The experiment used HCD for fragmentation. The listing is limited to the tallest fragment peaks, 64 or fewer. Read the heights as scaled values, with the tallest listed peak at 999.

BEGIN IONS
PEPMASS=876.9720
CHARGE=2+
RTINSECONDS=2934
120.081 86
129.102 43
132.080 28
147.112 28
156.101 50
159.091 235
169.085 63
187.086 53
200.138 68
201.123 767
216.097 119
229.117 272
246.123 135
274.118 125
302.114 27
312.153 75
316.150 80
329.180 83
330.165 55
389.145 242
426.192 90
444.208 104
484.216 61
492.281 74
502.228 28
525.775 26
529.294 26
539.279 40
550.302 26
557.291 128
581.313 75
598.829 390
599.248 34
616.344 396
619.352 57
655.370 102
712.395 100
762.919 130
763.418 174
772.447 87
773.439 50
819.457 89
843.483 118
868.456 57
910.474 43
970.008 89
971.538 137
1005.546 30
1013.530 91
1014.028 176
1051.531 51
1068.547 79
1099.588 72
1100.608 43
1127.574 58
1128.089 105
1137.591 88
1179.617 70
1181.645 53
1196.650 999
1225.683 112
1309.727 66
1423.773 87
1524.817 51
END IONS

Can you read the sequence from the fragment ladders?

At charge 2+, a precursor m/z of 876.9720 gives a neutral mass of 1751.929 Da.

Reading from the C-terminal end, the y series starts at water plus a proton (19.018):
y1 147.112: +128.094 = K
y ion 616.344: +469.232 = a gap of unknown composition
y ion 772.447: +156.103 = R
y ion 843.483: +71.036 = A
y ion 971.538: +128.055 = Q
y ion 1099.588: +128.050 = Q
y ion 1196.650: +97.062 = P
y ion 1309.727: +113.077 = L/I
y ion 1423.773: +114.046 = N
y ion 1524.817: +101.044 = T
The whole peptide (MH+) lies 228.12 above the last y ion, matching a gap that may be D + L/I, or E + V (this step gives no order)

Start at 1.007 (a proton) and follow the b series from the N-terminus:
b2 229.117: +228.110 = a gap that may be D + L/I, or E + V, or M + P (this step gives no order)
b3 330.165: +101.048 = T
b4 444.208: +114.043 = N
b5 557.291: +113.083 = L/I
b ion 1137.591: +580.300 = a gap of unknown composition

Reading, N- to C-terminus: [gap 228.110]TNLPQQAR[gap 469.232]K (unresolved stretches are given as masses). Each L may be isoleucine.

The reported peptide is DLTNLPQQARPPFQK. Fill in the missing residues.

228.110: DL, 228.111 by calculation
469.232: PPFQ, 469.233 by calculation
Calculated mass 1751.932 Da; observed 1751.929 Da.

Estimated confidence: near certain, 99%
Identified fragments: 120.081 is imm. F; 129.102 is y1-H2O; 147.112 is y1; 201.123 is a2; 216.097 is TN internal; 229.117 is b2; 312.153 is b3-H2O; 329.180 is LTN internal; 330.165 is b3; 426.192 is b4-H2O; 444.208 is b4; 529.294 is a5; 539.279 is b5-H2O; 550.302 is y9^2; 557.291 is b5; 581.313 is PQQAR internal; 598.829 is y10^2; 616.344 is y5; 655.370 is y11^2; 712.395 is y12^2; 762.919 is y13^2; 763.418 is y13^2 isotope; 772.447 is y6; 819.457 is y14^2; 843.483 is y7; 868.456 is prec-NH3^2; 971.538 is y8; 1099.588 is y9; 1137.591 is b10; 1179.617 is y10-NH3; 1196.650 is y10; 1309.727 is y11; 1423.773 is y12; 1524.817 is y13